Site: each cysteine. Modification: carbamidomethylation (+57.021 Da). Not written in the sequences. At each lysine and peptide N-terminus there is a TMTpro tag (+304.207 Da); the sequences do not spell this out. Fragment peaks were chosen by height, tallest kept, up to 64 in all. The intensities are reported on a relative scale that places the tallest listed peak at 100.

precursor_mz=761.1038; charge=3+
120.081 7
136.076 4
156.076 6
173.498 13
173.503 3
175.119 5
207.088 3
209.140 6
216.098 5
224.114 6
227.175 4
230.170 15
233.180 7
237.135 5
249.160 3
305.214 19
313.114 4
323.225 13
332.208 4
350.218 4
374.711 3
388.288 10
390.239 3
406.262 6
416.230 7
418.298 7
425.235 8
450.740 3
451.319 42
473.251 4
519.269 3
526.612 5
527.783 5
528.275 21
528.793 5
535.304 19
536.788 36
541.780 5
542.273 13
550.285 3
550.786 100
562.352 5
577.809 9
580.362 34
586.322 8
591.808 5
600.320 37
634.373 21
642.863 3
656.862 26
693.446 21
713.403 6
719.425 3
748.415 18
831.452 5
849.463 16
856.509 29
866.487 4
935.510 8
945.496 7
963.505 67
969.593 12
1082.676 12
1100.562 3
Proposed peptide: TEVNTNHVLIYIEK (very strong)
Modifications: only the fixed ones
Chemical formula: C91[13C]14H171N21[15N]4O30
Intensity explained: 71%
Bond coverage: 13 of 13
Measured neutral mass: 2280.290 Da
Stretches of unproven order: none
Labelled peaks: 451.319 (y1), 580.362 (y2), 693.446 (y3), 856.509 (y4), 969.593 (y5), 1082.676 (y6), 406.262 (b1), 535.304 (b2), 634.373 (b3), 748.415 (b4), 849.463 (b5), 963.505 (b6), 1100.562 (b7), 550.786 (b7^2), 600.320 (b8^2), 656.862 (b9^2), 713.403 (b10^2), 562.352 (y2-H2O), 831.452 (b5-H2O), 945.496 (b6-H2O), 541.780 (b7-H2O^2), 542.273 (b7-NH3^2), 591.808 (b8-NH3^2), 935.510 (a6), 209.140 (internal HV-CO), 216.098 (internal NT), 227.175 (internal LI), 237.135 (internal HV), 350.218 (internal HVL), 390.239 (internal LIY), 136.076 (imm(Y)), 305.214 (intact tag)

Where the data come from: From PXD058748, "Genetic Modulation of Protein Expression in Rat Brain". Species: Rattus norvegicus. Sample details: material: whole brain. The peptides result from digestion with trypsin. The fragmentation method was HCD, and the measurements were made on Orbitrap Fusion.